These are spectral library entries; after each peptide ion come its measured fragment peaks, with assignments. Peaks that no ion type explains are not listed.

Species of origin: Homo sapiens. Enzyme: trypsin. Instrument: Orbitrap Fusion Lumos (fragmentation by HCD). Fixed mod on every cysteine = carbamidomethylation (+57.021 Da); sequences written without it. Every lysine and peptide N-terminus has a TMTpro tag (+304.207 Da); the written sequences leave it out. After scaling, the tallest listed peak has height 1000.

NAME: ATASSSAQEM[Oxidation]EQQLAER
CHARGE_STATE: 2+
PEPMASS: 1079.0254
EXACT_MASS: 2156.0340
|m/z|intensité|attribution|
|:-:|:-:|:-:|
|175.118|537|y1|
|304.161|121|y2|
|305.214|253|tag ion|
|348.256|233|a1|
|375.197|180|y3|
|376.251|1000|b1|
|477.299|544|b2|
|488.281|181|y4|
|548.335|469|b3|
|616.340|126|y5|
|635.367|336|b4|
|722.400|204|b5|
|744.398|337|y6|
|809.432|178|b6|
|873.441|155|y7|
|880.469|243|b7|
|956.477|261|y8-CH4SO|
|1008.526|268|b8|
|1047.025|426|p-CH4SO 2+|
|1070.518|295|p-NH3 2+|
|1137.569|250|b9|
|1138.572|289|b9 13C|
|1284.613|134|b10|
|1285.617|210|b10 13C|
|1458.681|115|y13-CH4SO|
Assignment confidence: 0.99

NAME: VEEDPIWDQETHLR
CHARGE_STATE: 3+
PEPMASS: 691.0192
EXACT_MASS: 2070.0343
|m/z|intensité|attribution|
|:-:|:-:|:-:|
|110.071|25|Imm-H|
|159.092|353|Imm-W|
|175.119|89|y1|
|227.066|36|int. ED-H2O|
|245.077|20|int. ED|
|288.203|58|y2|
|302.113|24|int. WD|
|305.214|29|tag ion|
|356.109|35|int. EED-H2O|
|374.119|20|int. EED|
|376.288|28|a1|
|383.204|16|y6-H2O 2+|
|383.696|20|y6-NH3 2+|
|404.283|168|b1|
|408.235|25|y3-NH3|
|425.262|46|y3|
|449.722|18|y7 2+|
|526.309|112|y4|
|533.326|146|b2|
|534.249|45|y8-NH3 2+|
|534.750|55|y8-NH3 2+ 13C|
|542.762|28|y8 2+|
|634.373|24|a3|
|644.357|22|b3-H2O|
|655.352|86|y5|
|662.368|132|b3|
|759.384|87|b4-H2O|
|765.399|15|y6-H2O|
|766.385|71|y6-NH3|
|777.395|1000|b4|
|783.410|243|y6|
|874.448|105|b5|
|881.412|43|y7-NH3|
|898.437|354|y7|
|959.537|64|a6|
|987.531|200|b6|
|1066.503|19|y8-H2O|
|1067.497|37|y8-NH3|
|1084.516|490|y8|
|1197.599|47|y9|
|1198.603|55|y9 13C|
|1294.653|34|y10|
|1295.654|35|y10 13C|
Assignment confidence: 0.99

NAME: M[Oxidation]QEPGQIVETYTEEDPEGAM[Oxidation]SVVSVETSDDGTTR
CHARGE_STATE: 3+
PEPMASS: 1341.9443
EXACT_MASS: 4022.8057
|m/z|intensité|attribution|
|:-:|:-:|:-:|
|136.076|76|Imm-Y|
|175.119|109|y1|
|227.102|96|int. EP|
|235.074|59|int. M[Oxidation]S|
|283.140|187|int. PGQ|
|284.124|127|int. EPG|
|334.143|58|int. M[Oxidation]SV|
|342.130|62|int. EDP|
|355.161|128|int. QEP|
|396.223|66|int. PGQI|
|434.235|748|y4|
|452.250|97|b1|
|502.196|119|int. PEGAM[Oxidation]|
|549.262|298|y5|
|580.309|83|b2|
|645.352|286|b3-CH4SO|
|664.290|120|y6|
|709.351|940|b3|
|751.321|149|y7|
|852.368|364|y8|
|863.424|93|b5|
|927.484|84|b6-CH4SO|
|928.487|92|b6-CH4SO 13C|
|963.400|119|y9-H2O|
|977.438|96|y19 2+|
|981.411|571|y9|
|991.484|444|b6|
|1040.566|115|b7-CH4SO|
|1080.478|243|y10|
|1104.566|394|b7|
|1139.637|101|b8-CH4SO|
|1167.510|1000|y11|
|1203.636|417|b8|
|1266.579|611|y12|
|1268.683|83|b9-CH4SO|
|1332.678|143|b9|
|1365.658|93|y13|
|1433.728|101|b10|
|1452.678|142|y14|
|1453.682|217|y14 13C|
|1727.773|58|y17|
Assignment confidence: 0.99